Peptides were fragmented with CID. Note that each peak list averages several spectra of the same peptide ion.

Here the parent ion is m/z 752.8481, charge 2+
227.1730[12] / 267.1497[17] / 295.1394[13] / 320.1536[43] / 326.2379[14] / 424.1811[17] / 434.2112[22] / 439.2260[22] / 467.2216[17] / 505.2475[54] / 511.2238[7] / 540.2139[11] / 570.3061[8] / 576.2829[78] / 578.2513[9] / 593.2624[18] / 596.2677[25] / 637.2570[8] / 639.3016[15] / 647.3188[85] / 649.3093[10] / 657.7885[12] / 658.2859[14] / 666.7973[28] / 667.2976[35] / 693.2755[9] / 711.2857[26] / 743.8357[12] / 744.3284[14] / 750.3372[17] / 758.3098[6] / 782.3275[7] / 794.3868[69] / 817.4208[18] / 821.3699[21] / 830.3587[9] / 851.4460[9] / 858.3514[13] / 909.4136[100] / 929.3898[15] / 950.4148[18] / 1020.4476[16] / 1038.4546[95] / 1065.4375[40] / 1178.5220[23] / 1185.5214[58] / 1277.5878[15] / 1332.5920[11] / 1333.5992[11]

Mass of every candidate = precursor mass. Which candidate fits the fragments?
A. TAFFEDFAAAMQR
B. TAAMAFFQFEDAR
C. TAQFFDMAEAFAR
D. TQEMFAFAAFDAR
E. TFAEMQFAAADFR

A, TAFFEDFAAAMQR. The matched b and y ions number 17 for A, 3 for B, 2 for C, 1 for D and 3 for E.

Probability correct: 99%
Explained peaks:
- 434.2112: y3
- 505.2475: y4
- 576.2829: y5
- 647.3188: y6
- 794.3868: y7
- 909.4136: y8
- 1038.4546: y9
- 1185.5214: y10
- 593.2624: y10++
- 1332.5920: y11
- 666.7973: y11++
- 320.1536: b3
- 467.2216: b4
- 596.2677: b5
- 711.2857: b6
- 858.3514: b7
- 929.3898: b8
- 1020.4476: y9-H2O
- 511.2238: y9-NH3++
- 657.7885: y11-H2O++
- 658.2859: y11-NH3++
- 578.2513: b5-H2O
- 693.2755: b6-H2O
- 439.2260: a4
- 830.3587: a7
- 743.8357: p-H2O++
- 744.3284: p-NH3++
- 267.1497: int FF-CO
- 295.1394: int FF
- 424.1811: int FFE
- 667.2976: y11++ M+1
- 1333.5992: y11 M+1